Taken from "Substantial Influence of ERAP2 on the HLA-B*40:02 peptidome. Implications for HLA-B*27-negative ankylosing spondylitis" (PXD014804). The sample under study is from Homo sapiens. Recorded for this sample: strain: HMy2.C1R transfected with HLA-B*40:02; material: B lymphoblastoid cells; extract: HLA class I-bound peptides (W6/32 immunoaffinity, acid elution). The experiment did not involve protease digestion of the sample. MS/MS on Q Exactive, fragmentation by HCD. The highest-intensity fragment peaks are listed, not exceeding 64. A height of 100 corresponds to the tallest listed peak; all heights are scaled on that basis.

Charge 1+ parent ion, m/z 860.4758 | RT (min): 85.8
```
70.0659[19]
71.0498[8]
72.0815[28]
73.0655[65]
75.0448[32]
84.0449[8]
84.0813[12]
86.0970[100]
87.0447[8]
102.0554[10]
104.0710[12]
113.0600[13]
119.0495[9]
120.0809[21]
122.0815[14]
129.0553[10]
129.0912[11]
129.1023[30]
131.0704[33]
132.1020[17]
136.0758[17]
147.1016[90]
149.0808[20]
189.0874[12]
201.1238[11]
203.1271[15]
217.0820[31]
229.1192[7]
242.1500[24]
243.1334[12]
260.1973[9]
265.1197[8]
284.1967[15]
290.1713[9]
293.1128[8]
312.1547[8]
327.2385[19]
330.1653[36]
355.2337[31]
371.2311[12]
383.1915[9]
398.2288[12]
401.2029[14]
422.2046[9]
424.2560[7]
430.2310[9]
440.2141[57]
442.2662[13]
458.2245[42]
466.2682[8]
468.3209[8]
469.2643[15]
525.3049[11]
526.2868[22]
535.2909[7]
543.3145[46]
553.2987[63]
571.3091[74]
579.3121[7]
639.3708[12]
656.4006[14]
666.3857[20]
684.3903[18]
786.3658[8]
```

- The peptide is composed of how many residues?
  9 residues in total.

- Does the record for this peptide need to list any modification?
  Modifications to report: none.

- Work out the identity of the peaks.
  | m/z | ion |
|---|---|
| 290.1713 | y3+ |
| 217.0820 | b2+ |
| 330.1653 | b3+ |
| 401.2029 | b4+ |
| 458.2245 | b5+ |
| 571.3091 | b6+ |
| 684.3903 | b7+ |
| 442.2662 | y5-H2O+ |
| 383.1915 | b4-H2O+ |
| 440.2141 | b5-H2O+ |
| 553.2987 | b6-H2O+ |
| 666.3857 | b7-H2O+ |
| 189.0874 | a2+ |
| 430.2310 | a5+ |
| 543.3145 | a6+ |
| 656.4006 | a7+ |
| 242.1500 | int(LAG) |
| 284.1967 | int(GLL) |
| 355.2337 | int(LAGL) |
| 371.2311 | int(GLLS) |
| 84.0449 | immonium E-H2O |
| 86.0970 | immonium L/I |
| 102.0554 | immonium E |

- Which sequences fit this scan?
  SELAGLLSA
Confidence in the match: highly likely
Close rivals: ESLAGILGT - less likely

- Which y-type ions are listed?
  y3.